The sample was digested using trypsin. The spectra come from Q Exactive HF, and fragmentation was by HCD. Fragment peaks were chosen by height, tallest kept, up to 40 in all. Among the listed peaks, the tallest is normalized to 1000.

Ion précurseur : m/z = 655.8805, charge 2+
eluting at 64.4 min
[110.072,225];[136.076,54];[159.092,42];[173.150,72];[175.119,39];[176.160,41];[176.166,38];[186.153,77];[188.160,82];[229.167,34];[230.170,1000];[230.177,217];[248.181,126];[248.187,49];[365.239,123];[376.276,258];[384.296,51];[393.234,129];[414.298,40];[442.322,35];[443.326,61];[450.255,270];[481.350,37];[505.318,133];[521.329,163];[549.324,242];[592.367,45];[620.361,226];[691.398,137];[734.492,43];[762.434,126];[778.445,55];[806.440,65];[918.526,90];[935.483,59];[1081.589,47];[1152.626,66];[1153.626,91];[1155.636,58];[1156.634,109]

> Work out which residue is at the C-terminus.
Lysine (K).

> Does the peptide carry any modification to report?
Yes, list a TMT 6/10/11-plex tag on the N-terminus and a TMT 6/10/11-plex tag on K7.

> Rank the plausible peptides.
1. (tmt)-YGVAWEK(tmt) 0.99

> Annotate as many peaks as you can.
230.170 → cleaved tag
450.255 → b2
376.276 → y1
549.324 → b3
620.361 → b4
521.329 → a3
691.398 → y3
505.318 → y2
393.234 → b1
762.434 → y4
365.239 → a1
918.526 → y6
806.440 → b5
935.483 → b6
778.445 → a5
136.076 → imm(Y)
592.367 → a4
159.092 → imm(W)

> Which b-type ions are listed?
b1, b2, b3, b4, b5 and b6.

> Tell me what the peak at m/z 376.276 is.
m/z 376.276 = y1; the last residue (K), charge 1+.